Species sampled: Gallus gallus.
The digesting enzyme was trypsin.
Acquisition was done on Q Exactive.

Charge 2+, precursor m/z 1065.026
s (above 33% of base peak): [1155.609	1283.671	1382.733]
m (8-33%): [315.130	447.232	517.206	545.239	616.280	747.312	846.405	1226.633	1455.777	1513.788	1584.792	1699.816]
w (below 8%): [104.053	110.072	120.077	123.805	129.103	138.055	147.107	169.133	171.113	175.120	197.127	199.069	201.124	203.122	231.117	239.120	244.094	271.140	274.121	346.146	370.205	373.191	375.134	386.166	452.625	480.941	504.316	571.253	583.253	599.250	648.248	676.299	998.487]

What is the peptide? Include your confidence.
VMDQAAMVGAPVIGLNDSGGAR
Posterior probability: 0.99
Also possible: none close

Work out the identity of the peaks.
ion	m/z
imm. M	104.053
internal-PV-CO	169.133
internal-IG	171.113
y1	175.120
internal-PV	197.127
a2	203.122
b2	231.117
internal-DQ	244.094
internal-QAA	271.140
internal-AAM	274.121
internal-DQA	315.130
b3	346.146
internal-AAMV	373.191
internal-MDQ	375.134
internal-DQAA	386.166
y5	447.232
b5	545.239
b6-NH3	599.250
b6	616.280
y7	676.299
b7	747.312
y9	846.405
y12	1155.609
y13	1226.633
b13	1283.671
y15	1382.733
y16	1513.788
y17	1584.792

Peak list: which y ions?
y1, y5, y7, y9, y12, y13, y15, y16 and y17.

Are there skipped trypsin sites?
Zero.